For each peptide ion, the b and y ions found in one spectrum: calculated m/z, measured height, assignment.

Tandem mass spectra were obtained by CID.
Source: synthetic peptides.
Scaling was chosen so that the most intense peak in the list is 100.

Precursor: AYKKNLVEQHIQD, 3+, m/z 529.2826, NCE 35
235.108: 12 "b_2"
262.103: 15 "y_2"
359.716: 10 "b_6 2+"
375.187: 8 "y_3"
385.177: 5 "y_6 2+"
409.250: 23 "b_7 2+"
434.712: 5 "y_7 2+"
473.771: 15 "b_8 2+"
491.298: 33 "b_4"
512.246: 28 "y_4"
537.801: 5 "b_9 2+"
548.275: 5 "y_9 2+"
605.341: 12 "b_5"
606.330: 100 "b_10 2+"
612.323: 25 "y_10 2+"
640.305: 20 "y_5"
662.872: 88 "b_11 2+"
676.370: 50 "y_11 2+"
718.425: 25 "b_6"
726.902: 43 "b_12 2+"
757.902: 8 "y_12 2+"
769.348: 33 "y_6"
817.493: 5 "b_7"
868.416: 8 "y_7"

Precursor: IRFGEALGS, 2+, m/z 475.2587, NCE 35
163.071: 24 "y_2"
270.192: 14 "b_2"
276.155: 12 "y_3"
337.685: 4 "b_6 2+"
347.193: 8 "y_4"
394.227: 25 "b_7 2+"
417.261: 2 "b_3"
418.717: 17 "y_8 2+"
422.737: 50 "b_8 2+"
603.325: 13 "b_5"
674.362: 35 "b_6"
680.325: 17 "y_7"
787.446: 100 "b_7"
836.426: 4 "y_8"
844.468: 14 "b_8"

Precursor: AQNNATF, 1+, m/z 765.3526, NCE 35
314.146: 2 "b_3"
428.189: 16 "b_4"
452.214: 2 "y_4"
499.226: 100 "b_5"
566.257: 54 "y_5"
600.274: 79 "b_6"
694.315: 2 "y_6"

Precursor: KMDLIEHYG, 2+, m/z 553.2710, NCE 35
239.103: 29 "y_2"
260.143: 5 "b_2"
301.173: 6 "b_5 2+"
375.170: 14 "b_3"
376.162: 24 "y_3"
434.223: 95 "b_7 2+"
488.254: 9 "b_4"
489.223: 2 "y_8 2+"
505.204: 25 "y_4"
515.755: 72 "b_8 2+"
601.338: 23 "b_5"
618.288: 18 "y_5"
730.380: 28 "b_6"
731.372: 33 "y_6"
846.399: 51 "y_7"
867.439: 100 "b_7"
977.440: 75 "y_8"

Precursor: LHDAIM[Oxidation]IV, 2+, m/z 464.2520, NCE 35
231.170: 19 "y_2"
251.150: 1 "b_2"
349.171: 17 "b_6 2+"
378.206: 11 "y_3"
405.713: 100 "b_7 2+"
407.710: 28 "y_7 2+"
437.214: 2 "b_4"
550.298: 12 "b_5"
697.334: 57 "b_6"
810.418: 36 "b_7"

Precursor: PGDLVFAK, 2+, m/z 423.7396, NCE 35
147.113: 13 "y_1"
155.081: 12 "b_2"
218.150: 11 "y_2"
232.647: 2 "y_4 2+"
270.108: 30 "b_3"
365.218: 28 "y_3"
375.213: 2 "y_7 2+"
383.193: 22 "b_4"
464.287: 24 "y_4"
482.261: 16 "b_5"
577.371: 24 "y_5"
629.329: 11 "b_6"
692.398: 47 "y_6"
700.366: 11 "b_7"
749.419: 100 "y_7"

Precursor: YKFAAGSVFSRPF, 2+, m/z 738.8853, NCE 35
263.139: 10 "y_2"
292.166: 18 "b_2"
363.184: 2 "b_7 2+"
419.240: 6 "y_3"
420.224: 1 "y_7 2+"
439.234: 20 "b_3"
506.272: 16 "y_4"
510.271: 15 "b_4"
581.308: 25 "b_5"
593.306: 2 "y_11 2+"
607.819: 21 "b_11 2+"
638.330: 8 "b_6"
653.341: 43 "y_5"
656.346: 12 "b_12 2+"
657.354: 21 "y_12 2+"
725.362: 7 "b_7"
752.409: 19 "y_6"
824.430: 18 "b_8"
839.441: 24 "y_7"
896.462: 100 "y_8"
967.500: 65 "y_9"
971.499: 11 "b_9"
1038.537: 60 "y_10"
1058.531: 6 "b_10"
1185.605: 97 "y_11"
1214.632: 27 "b_11"

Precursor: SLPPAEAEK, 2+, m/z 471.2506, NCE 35
201.123: 5 "b_2"
371.193: 100 "y_7 2+"
644.325: 1 "y_6"
741.378: 16 "y_7"

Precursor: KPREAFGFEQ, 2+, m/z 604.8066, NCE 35
226.155: 7 "b_2"
276.119: 7 "y_2"
291.672: 1 "b_5 2+"
365.206: 2 "b_6 2+"
382.256: 5 "b_3"
393.716: 11 "b_7 2+"
423.187: 4 "y_3"
467.251: 12 "b_8 2+"
480.209: 6 "y_4"
492.233: 5 "y_8 2+"
511.299: 5 "b_4"
531.772: 100 "b_9 2+"
540.759: 46 "y_9 2+"
582.336: 43 "b_5"
627.277: 5 "y_5"
698.314: 4 "y_6"
729.404: 14 "b_6"
786.426: 6 "b_7"
827.357: 2 "y_7"
933.494: 23 "b_8"
983.458: 7 "y_8"
1062.537: 35 "b_9"
1080.511: 15 "y_9"

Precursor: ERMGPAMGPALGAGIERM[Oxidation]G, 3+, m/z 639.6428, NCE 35
223.075: 7 "y_2"
286.151: 3 "b_2"
311.155: 3 "y_5 2+"
321.655: 3 "b_6 2+"
339.666: 5 "y_6 2+"
375.184: 6 "y_7 2+"
379.176: 15 "y_3"
387.175: 3 "b_7 2+"
403.695: 8 "y_8 2+"
415.686: 4 "b_8 2+"
417.191: 4 "b_3"
460.237: 10 "y_9 2+"
464.212: 3 "b_9 2+"
474.213: 5 "b_4"
495.755: 4 "y_10 2+"
499.731: 23 "b_10 2+"
508.218: 40 "y_4"
544.282: 27 "y_11 2+"
556.273: 100 "b_11 2+"
571.266: 10 "b_5"
572.793: 20 "y_12 2+"
584.784: 37 "b_12 2+"
620.302: 91 "b_13 2+"
621.302: 75 "y_5"
648.813: 11 "b_14 2+"
673.831: 4 "y_14 2+"
678.324: 61 "y_6"
705.355: 47 "b_15 2+"
722.358: 7 "y_15 2+"
749.361: 21 "y_7"
769.876: 31 "b_16 2+"
773.343: 15 "b_7"
806.383: 76 "y_8"
816.389: 8 "y_17 2+"
830.365: 19 "b_8"
847.927: 31 "b_17 2+"
894.439: 10 "y_18 2+"
919.467: 7 "y_9"
921.445: 5 "b_18 2+"
927.418: 2 "b_9"
990.504: 2 "y_10"
998.455: 5 "b_10"
1087.556: 1 "y_11"
1111.539: 4 "b_11"
1144.578: 1 "y_12"

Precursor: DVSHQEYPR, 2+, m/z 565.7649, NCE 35
175.119: 8 "y_1"
215.103: 4 "b_2"
272.172: 19 "y_2"
284.130: 2 "b_5 2+"
302.135: 2 "b_3"
415.201: 33 "y_6 2+"
435.235: 38 "y_3"
439.194: 11 "b_4"
458.717: 100 "y_7 2+"
478.709: 4 "b_8 2+"
508.251: 43 "y_8 2+"
692.336: 53 "y_5"
696.295: 21 "b_6"
829.395: 10 "y_6"
859.358: 12 "b_7"
916.427: 19 "y_7"
956.411: 4 "b_8"